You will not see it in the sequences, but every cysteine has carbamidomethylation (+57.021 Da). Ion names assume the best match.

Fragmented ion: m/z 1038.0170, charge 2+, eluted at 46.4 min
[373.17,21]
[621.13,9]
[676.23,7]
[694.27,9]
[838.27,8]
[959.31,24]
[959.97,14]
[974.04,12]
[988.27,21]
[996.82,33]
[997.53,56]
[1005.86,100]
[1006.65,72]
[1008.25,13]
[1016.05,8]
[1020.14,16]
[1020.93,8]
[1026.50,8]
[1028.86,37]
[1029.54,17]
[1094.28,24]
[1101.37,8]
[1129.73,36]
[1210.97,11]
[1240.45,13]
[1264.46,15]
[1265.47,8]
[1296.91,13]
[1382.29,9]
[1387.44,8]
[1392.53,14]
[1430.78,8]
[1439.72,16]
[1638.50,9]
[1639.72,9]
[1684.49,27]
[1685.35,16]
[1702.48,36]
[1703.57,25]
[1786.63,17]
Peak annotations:
- y3 +PEK, 373.17
- y6 +FGV, 676.23
- y9 +AQI, 988.27
- y10 +L, 1101.37
- y11 +Y, 1264.46
- y12 +K, 1392.53
- b8, 974.04
- b15, 1702.48
- b12-17, 1382.29
- b15-18, 1684.49
- p-18^2, 1028.86
- y11 M+1, 1265.47
- b15-18 M+1, 1685.35
- b15 M+1, 1703.57
ID: EM(ox)GFSDKYLAQIFGVPEK [0.90]
Modified residues: oxidation on M2 | Elemental formula: C95H143N21O29S | Precursor error: +5.5 ppm | Matched intensity: 32% | Backbone bonds with an ion: 6 of 17 | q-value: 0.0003 | Source protein: Carbamoyl phosphate synthase large chain (carB, B2UPH5) | Residues whose order the peaks leave open: E1-D6, A10-I12, F13-V15, P16-K18

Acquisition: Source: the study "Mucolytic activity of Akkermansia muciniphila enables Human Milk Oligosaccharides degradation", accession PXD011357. The sample was taken from Akkermansia muciniphila ATCC BAA-835. Recorded for this sample: strain: Muc T (ATCC BAA-835); material: cells; genotype: wild type; medium: basal medium with 0.5% purified mucin; time: 15 h. Enzyme used for proteolysis: trypsin. The peptide ions were fragmented by CID; the mass spectrometer was LTQ Orbitrap. MS2 resolution: low (0.5 m/z tolerance).